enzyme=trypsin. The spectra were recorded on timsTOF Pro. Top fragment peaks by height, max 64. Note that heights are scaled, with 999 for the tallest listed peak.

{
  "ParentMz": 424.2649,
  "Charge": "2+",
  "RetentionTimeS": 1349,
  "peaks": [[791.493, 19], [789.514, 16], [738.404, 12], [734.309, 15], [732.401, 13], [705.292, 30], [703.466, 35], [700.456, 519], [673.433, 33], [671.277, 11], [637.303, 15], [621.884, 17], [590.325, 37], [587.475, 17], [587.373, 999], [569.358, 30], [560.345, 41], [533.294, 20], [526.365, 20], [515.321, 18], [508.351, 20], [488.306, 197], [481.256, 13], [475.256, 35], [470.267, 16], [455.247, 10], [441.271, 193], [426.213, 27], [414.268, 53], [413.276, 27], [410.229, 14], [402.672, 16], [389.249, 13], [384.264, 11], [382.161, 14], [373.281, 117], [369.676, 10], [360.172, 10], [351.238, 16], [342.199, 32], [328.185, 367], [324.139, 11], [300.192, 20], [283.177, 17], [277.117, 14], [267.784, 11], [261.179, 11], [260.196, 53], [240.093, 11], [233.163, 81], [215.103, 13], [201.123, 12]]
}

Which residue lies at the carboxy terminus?
Lysine, i.e. K.

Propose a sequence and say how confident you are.
FLVDLIK
Confidence: confident

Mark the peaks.
mz,ion
260.196,y2+
373.281,y3+
488.306,y4+
587.373,y5+
700.456,y6+
475.256,b4+
569.358,y5-H2O+
233.163,a2+
215.103,int(VD)
328.185,int(LVD)
342.199,int(DLI)
441.271,int(LVDL)

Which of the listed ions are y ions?
y2, y3, y4, y5 and y6.

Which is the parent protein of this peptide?
Maltose/maltodextrin-binding periplasmic protein (malE, P0AEX9, Escherichia coli), residues 220 to 226.

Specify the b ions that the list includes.
b4.

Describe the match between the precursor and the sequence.
That is an error of -7.4 ppm, since the calculated m/z is 424.2680.